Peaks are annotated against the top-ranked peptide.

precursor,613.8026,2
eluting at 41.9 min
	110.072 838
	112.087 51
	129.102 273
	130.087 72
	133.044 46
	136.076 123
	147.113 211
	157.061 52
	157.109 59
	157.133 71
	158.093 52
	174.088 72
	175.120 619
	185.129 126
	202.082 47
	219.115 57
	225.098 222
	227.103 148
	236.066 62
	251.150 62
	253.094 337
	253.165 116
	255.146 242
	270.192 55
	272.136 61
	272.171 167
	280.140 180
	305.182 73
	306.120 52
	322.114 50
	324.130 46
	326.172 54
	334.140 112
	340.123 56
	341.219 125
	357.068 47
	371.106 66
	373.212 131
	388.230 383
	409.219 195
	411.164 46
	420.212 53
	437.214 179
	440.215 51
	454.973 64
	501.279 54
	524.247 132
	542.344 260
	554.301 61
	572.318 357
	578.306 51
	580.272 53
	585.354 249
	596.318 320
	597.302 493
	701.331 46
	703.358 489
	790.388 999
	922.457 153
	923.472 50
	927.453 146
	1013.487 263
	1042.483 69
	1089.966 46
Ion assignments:
| m/z | ion |
|---|---|
| 110.07 | imm H |
| 112.09 | imm R-NH3 |
| 157.11 | y1-H2O |
| 157.13 | a2 |
| 158.09 | y1-NH3 |
| 175.12 | y1 |
| 185.13 | b2 |
| 225.10 | int HS |
| 253.09 | int DH |
| 255.15 | y2-NH3 |
| 272.17 | y2 |
| 322.11 | int DHS-H2O |
| 324.13 | int ADH |
| 340.12 | int DHS |
| 409.22 | a4 |
| 411.16 | int ADHS |
| 437.21 | b4 |
| 501.28 | y4 |
| 524.25 | b5 |
| 554.30 | y5-H2O |
| 572.32 | y5 |
| 703.36 | y6 |
| 790.39 | y7 |
| 927.45 | y8 |
| 1042.48 | y9 |
Sequence: LADHSMAQTPR [confident]
Formula: C50H83N17O17S | Calculated mass: 1225.5874 Da | Matched intensity: 54% | Protein's organism: Homo sapiens | Precursor neutral mass: 1225.591 Da

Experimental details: The sample originates from Homo sapiens. The sample: strain: HEK293T; material: cells; method: Q Exactive, data-dependent MS/MS. Fragment ions were generated by HCD.